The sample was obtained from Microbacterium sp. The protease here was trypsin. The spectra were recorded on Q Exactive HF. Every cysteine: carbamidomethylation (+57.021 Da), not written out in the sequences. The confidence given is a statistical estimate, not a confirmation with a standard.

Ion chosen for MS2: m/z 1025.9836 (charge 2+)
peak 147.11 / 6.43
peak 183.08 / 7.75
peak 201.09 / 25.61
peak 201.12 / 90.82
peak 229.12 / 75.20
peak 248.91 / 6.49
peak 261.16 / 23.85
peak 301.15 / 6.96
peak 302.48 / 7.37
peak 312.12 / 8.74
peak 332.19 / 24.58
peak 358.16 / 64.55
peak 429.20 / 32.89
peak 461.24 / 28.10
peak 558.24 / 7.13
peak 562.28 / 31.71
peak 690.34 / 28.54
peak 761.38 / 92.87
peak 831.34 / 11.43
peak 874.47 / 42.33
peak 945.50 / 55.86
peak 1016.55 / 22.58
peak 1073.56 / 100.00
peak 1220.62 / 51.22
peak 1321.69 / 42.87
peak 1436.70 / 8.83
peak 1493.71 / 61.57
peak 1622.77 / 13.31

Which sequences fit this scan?
#1 DLEAEGDTFGAAIAQTEANK (confident)

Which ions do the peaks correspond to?
- y1+, 147.11
- y2+, 261.16
- y3+, 332.19
- y4+, 461.24
- y5+, 562.28
- y6+, 690.34
- y7+, 761.38
- y8+, 874.47
- y9+, 945.50
- y10+, 1016.55
- y11+, 1073.56
- y12+, 1220.62
- y13+, 1321.69
- y14+, 1436.70
- y15+, 1493.71
- y16+, 1622.77
- b2+, 229.12
- b3+, 358.16
- b4+, 429.20
- b5+, 558.24
- b8+, 831.34
- a2+, 201.12
- internal EA-H2O, 183.08
- internal EA, 201.09
- internal AQT, 301.15

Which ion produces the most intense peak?
m/z 1073.56, ion y11+, the last 11 residues (GAAIAQTEANK), charge 1+.

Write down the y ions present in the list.
y1, y2, y3, y4, y5, y6, y7, y8, y9, y10, y11, y12, y13, y14, y15 and y16.

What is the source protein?
PTS system mannitol-specific EIICB component (F6W70_15215, A0AAD3X3I5, Microbacterium maritypicum), residues 391 to 410.